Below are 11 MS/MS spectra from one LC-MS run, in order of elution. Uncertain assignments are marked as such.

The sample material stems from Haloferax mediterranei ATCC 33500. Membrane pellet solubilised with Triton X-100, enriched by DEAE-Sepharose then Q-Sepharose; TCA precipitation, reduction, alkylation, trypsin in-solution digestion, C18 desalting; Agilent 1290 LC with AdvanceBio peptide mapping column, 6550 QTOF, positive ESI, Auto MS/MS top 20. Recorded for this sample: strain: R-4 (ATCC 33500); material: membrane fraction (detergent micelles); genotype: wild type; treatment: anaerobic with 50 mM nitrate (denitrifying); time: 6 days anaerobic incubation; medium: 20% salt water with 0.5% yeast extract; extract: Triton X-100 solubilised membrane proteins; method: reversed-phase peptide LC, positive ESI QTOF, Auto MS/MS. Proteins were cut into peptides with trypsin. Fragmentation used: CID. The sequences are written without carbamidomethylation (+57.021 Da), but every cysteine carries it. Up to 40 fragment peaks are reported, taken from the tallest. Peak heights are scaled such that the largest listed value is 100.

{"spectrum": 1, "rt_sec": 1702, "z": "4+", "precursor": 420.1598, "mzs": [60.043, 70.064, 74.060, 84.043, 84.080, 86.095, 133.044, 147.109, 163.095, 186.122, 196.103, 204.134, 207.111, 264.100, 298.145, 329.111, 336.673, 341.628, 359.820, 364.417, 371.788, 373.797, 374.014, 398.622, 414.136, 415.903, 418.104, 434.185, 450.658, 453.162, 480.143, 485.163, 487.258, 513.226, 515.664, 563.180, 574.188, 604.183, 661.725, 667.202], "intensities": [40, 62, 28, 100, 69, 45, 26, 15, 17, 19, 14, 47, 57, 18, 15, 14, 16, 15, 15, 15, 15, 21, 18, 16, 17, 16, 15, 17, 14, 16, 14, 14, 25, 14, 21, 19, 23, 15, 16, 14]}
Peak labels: 74.060 = y1++ +K; 204.134 = y2 +G; 434.185 = y4 +DD; 480.143 = y8++; 515.664 = y9++ +A; 186.122 = y2-H2O; 513.226 = y5-H2O; 60.043 = a1; 207.111 = a2; 415.903 = precursor-NH3++++; 70.064 = imm P; 84.043 = imm Q-NH3; 84.080 = imm K-NH3; 133.044 = imm C(cam)
Candidate: SFSPQTADDCPDDGK and a potassium ion in place of a proton (+37.956 Da), position not fixed by the fragments
Probability: 40%

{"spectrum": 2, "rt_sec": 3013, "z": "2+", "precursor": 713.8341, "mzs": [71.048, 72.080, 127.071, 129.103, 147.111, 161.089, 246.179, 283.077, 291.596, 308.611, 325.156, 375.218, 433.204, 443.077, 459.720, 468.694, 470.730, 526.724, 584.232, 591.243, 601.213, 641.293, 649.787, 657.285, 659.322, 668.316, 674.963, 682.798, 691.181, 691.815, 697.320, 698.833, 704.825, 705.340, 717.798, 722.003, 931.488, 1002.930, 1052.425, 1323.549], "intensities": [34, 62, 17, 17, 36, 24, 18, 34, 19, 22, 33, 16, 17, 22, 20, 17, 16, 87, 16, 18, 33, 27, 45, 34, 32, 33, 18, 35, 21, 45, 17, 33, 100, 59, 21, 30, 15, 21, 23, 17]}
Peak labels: none
Candidate: none found

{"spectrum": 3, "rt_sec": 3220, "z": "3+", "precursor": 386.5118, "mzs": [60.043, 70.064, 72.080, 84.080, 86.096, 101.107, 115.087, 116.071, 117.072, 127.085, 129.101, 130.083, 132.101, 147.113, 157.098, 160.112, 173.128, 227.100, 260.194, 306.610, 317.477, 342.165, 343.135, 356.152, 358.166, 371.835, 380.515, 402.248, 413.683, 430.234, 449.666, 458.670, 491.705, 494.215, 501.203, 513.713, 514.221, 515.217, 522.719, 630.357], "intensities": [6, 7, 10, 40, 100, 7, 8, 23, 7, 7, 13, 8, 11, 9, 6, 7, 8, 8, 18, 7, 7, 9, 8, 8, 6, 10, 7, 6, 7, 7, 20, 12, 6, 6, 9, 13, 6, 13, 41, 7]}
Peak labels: 147.113 = y1 +K; 260.194 = y2 +I; 494.215 = y9++; 522.719 = y10++ +G; 129.101 = y1-H2O; 513.713 = y10-H2O++; 380.515 = precursor-H2O+++; 84.080 = imm K-NH3; 86.096 = imm L/I; 101.107 = imm K
Candidate: LGGGLTMDDIK, carrying a calcium ion in place of two protons (+37.947 Da) at an undetermined site
Probability: 40%

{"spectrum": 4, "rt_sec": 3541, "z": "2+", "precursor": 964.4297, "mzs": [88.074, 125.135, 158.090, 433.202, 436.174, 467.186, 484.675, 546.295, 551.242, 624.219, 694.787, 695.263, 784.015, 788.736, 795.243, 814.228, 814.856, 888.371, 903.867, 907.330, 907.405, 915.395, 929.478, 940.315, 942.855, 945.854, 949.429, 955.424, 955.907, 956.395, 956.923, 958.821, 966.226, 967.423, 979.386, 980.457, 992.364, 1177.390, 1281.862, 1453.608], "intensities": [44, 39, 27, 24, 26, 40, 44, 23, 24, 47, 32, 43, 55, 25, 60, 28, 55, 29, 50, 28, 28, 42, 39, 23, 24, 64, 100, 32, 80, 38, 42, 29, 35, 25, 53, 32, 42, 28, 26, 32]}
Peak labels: 546.295 = y6; 436.174 = b4; 979.386 = b9; 1453.608 = b14; 158.090 = y1-NH3; 955.424 = precursor-H2O++; 955.907 = precursor-NH3++
Candidate: DLANDAELDGCSVAAAASR plus a sodium ion in place of a proton (+21.982 Da), site not determined
Probability: 30%

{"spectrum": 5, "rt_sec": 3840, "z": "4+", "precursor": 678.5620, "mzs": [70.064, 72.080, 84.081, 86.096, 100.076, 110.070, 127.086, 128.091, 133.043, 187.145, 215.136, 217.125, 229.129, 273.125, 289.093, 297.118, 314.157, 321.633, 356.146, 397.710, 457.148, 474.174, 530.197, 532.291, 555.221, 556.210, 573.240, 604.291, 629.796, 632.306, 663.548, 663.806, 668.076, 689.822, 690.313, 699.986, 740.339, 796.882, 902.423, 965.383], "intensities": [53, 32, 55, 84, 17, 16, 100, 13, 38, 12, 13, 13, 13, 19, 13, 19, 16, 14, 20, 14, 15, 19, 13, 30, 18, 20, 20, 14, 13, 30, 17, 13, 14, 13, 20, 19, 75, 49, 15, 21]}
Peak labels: 532.291 = y4; 397.710 = y6++ +YV; 632.306 = y11++; 689.822 = y12++ +D; 740.339 = y13++ +T; 796.882 = y14++ +I; 474.174 = b4; 573.240 = b5 +V; 902.423 = y16-NH3++; 297.118 = b3-NH3; 457.148 = b4-NH3; 556.210 = b5-NH3; 229.129 = internal GK[+43.0058]; 289.093 = internal QC; 70.064 = imm P; 72.080 = imm V; 84.081 = imm K-NH3; 86.096 = imm L/I; 110.070 = imm H; 133.043 = imm C(cam)
Candidate: QGQCVSCAGK[+43.0058]ITDGPADEYVTHFK
Probability: 40%

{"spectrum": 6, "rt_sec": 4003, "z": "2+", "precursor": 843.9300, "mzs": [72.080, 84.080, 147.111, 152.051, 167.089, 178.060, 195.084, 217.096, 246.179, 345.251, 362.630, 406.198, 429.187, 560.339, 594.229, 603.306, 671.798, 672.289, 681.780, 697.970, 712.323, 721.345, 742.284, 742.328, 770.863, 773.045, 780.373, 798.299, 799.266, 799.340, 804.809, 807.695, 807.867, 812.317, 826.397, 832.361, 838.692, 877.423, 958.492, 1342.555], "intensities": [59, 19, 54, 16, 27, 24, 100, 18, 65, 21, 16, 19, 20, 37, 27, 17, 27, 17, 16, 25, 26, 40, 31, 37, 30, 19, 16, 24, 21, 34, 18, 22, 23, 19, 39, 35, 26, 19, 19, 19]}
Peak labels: 147.111 = y1 +K; 246.179 = y2 +V; 345.251 = y3 +V; 560.339 = y5 +SQ; 195.084 = b2 +GH; 429.187 = b4 +AY; 877.423 = b8; 671.798 = b12++; 721.345 = b13++ +V; 770.863 = b14++ +V; 712.323 = b13-H2O++; 167.089 = a2; 72.080 = imm V; 84.080 = imm K-NH3
Candidate: GHAYTSLFIDSQVVK, carrying a sodium ion in place of a proton (+21.982 Da) at an undetermined site
Probability: 90%

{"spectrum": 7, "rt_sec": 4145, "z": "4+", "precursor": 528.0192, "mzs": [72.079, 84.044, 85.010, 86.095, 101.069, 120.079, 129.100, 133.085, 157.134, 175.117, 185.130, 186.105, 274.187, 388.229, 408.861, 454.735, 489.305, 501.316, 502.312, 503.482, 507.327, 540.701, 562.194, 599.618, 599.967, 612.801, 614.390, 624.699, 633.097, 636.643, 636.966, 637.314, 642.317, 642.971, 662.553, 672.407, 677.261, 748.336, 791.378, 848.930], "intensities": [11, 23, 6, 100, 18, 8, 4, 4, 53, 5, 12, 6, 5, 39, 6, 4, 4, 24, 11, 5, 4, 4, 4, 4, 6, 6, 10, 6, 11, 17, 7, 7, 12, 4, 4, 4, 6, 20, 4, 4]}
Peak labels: 175.117 = y1 +R; 274.187 = y2 +V; 388.229 = y3 +N; 501.316 = y4 +I; 614.390 = y5 +L; 612.801 = y10++; 599.618 = y15+++; 642.317 = y16+++ +Q; 185.130 = b2 +AI; 748.336 = b13++; 186.105 = y3-NH3++; 157.134 = a2; 72.079 = imm V; 84.044 = imm Q-NH3; 86.095 = imm L/I
Candidate: AIQTLKDDDIDTQLINVR with a calcium ion in place of two protons (+37.947 Da) (unlocalised)
Probability: 40%

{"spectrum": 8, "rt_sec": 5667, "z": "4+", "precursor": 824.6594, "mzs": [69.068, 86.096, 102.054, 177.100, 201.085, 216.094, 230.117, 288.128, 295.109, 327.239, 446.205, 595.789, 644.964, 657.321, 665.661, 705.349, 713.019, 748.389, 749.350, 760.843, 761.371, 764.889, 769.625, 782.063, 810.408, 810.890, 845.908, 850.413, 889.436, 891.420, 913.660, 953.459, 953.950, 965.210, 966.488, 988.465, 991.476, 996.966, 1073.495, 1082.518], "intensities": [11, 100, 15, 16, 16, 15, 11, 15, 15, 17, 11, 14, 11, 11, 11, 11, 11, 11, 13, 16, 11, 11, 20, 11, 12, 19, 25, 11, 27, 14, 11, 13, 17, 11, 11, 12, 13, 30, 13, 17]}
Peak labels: 705.349 = y6; 891.420 = y8 +GE; 446.205 = y8++; 760.843 = y13++; 810.408 = y14++ +V; 845.908 = y15++ +A; 889.436 = y16++ +S; 953.459 = y17++ +Q; 996.966 = y18++ +S; 749.350 = b7; 988.465 = y18-NH3++; 1073.495 = y20-NH3++; 177.100 = a2; 201.085 = internal AE; 86.096 = imm L/I; 102.054 = imm E
Candidate: GFTQSEVAEALGISQSAVSK[+43.0058]YAHGEVSTNER
Probability: 30%

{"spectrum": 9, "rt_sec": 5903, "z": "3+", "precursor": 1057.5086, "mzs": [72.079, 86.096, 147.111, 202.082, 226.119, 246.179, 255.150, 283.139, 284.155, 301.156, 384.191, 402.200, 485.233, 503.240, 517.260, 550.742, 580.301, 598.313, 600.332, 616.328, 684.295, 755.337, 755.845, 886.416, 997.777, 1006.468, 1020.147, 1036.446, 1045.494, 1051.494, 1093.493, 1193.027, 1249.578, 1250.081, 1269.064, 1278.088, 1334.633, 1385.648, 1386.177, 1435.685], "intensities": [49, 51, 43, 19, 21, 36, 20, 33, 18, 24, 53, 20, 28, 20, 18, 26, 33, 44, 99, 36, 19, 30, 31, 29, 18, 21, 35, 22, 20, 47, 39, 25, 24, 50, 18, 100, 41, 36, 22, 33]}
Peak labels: 147.111 = y1 +K; 246.179 = y2 +V; 600.332 = y5 +PQE; 1193.027 = y22++; 1249.578 = y23++ +L; 1278.088 = y24++ +G; 1334.633 = y25++ +L; 1435.685 = y27++ +TT; 202.082 = b3 +GGS; 301.156 = b4 +V; 402.200 = b5 +T; 503.240 = b6 +T; 616.328 = b7 +L; 283.139 = b4-H2O; 384.191 = b5-H2O; 485.233 = b6-H2O; 598.313 = b7-H2O; 1051.494 = precursor-H2O+++; 226.119 = internal PQ; 72.079 = imm V; 86.096 = imm L/I; 1250.081 = y23++ 13C
Candidate: GGSVTTLGLEEDGIAAVYGNELGSEIPQEVK and a calcium ion in place of two protons (+37.947 Da), position not fixed by the fragments
Probability: 40%

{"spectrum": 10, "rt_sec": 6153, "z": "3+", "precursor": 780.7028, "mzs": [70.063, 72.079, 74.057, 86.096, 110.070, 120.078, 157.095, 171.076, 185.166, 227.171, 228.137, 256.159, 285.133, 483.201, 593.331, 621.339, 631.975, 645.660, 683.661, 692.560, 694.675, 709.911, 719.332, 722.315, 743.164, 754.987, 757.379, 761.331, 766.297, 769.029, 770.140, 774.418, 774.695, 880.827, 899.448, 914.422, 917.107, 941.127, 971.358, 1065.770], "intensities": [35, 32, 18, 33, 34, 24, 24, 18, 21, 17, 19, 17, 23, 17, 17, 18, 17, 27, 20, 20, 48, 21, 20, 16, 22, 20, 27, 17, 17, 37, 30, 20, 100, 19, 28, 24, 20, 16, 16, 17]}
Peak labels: none
Candidate: no peptide assigned

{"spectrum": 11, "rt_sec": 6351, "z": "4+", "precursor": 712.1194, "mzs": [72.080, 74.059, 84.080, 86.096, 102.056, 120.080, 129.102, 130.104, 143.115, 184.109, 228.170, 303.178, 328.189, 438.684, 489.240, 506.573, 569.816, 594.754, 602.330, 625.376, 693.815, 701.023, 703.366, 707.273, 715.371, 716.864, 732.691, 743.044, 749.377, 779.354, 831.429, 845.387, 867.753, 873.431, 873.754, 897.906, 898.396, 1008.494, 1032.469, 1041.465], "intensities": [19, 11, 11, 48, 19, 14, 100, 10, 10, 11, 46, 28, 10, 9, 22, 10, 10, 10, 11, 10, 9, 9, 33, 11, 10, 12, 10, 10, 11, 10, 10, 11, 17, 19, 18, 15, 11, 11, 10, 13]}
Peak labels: 303.178 = y2 +QR; 489.240 = y4 +AD; 602.330 = y5 +L; 703.366 = y6 +T; 831.429 = y7 +Q; 897.906 = y16++; 1041.465 = y19++ +SEA; 228.170 = b2 +VK; 569.816 = b11++; 845.387 = y15-H2O++; 1032.469 = y19-H2O++; 72.080 = imm V; 74.059 = imm T; 84.080 = imm K-NH3; 86.096 = imm L/I; 102.056 = imm E
Candidate: VKPNLVLSEASPDELIAEAQTLADQR with a potassium ion in place of a proton (+37.956 Da) (unlocalised)
Probability: 40%